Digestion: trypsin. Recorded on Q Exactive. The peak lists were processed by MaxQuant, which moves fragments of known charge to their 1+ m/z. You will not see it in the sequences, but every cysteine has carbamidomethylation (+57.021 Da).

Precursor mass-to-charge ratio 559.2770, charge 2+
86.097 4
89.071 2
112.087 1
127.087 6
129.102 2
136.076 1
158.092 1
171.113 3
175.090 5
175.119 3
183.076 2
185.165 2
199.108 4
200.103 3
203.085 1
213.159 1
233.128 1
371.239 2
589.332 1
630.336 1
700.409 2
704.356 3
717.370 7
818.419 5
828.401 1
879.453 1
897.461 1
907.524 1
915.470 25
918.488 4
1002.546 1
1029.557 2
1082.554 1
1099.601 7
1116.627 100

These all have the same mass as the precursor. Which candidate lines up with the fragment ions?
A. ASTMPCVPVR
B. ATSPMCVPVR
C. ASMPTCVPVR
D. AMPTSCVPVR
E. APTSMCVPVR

D; AMPTSCVPVR. Matched b and y fragment ions: 3 for A, 3 for B, 3 for C, 7 for D and 3 for E.

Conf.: very strong
Assignments: {"immonium R-NH3": 112.087, "y1-NH3": 158.092, "a2": 175.090, "y1": 175.119, "b2": 203.085, "y3": 371.239, "y5": 630.336, "y6": 717.370, "y7": 818.419, "y8-H2O": 897.461, "y8": 915.470}